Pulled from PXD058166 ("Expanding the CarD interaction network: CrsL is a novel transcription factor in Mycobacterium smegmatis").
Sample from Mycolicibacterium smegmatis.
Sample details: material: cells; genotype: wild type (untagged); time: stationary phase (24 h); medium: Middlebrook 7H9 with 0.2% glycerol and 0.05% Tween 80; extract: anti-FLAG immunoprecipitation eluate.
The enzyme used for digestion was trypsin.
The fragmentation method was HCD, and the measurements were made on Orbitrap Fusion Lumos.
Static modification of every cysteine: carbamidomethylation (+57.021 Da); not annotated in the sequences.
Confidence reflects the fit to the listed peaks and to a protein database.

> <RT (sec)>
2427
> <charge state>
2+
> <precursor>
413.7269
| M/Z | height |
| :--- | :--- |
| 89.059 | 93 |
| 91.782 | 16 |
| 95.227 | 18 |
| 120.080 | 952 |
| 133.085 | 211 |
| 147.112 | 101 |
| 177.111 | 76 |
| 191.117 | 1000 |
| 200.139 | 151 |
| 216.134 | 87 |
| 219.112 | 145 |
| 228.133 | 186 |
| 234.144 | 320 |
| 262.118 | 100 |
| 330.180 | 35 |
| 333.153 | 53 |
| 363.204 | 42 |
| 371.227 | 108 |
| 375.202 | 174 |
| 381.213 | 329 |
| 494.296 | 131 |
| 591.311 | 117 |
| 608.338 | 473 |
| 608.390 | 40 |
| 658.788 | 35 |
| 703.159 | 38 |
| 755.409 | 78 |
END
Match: AFNLFSK
Confidence: almost certain
Modifications: none
Theoretical neutral mass: 825.4385 Da
Intensity explained: 87%
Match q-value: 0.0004
Source protein: Pyridoxamine 5'-phosphate oxidase family protein (MSMEG_3863, A0QZ16)
Location: 104-110
Order not fixed by the main ion series: none
Fragment matches:
191.117 a(2)
120.080 imm F
608.338 y(5)
381.213 y(3)
234.144 y(2)
228.133 internal NL
375.202 internal FNL
200.139 internal NL-CO
219.112 b(2)
494.296 y(4)
591.311 y(5)-NH3
147.112 y(1)
262.118 internal FN
216.134 y(2)-H2O
755.409 y(6)
333.153 b(3)
363.204 y(3)-H2O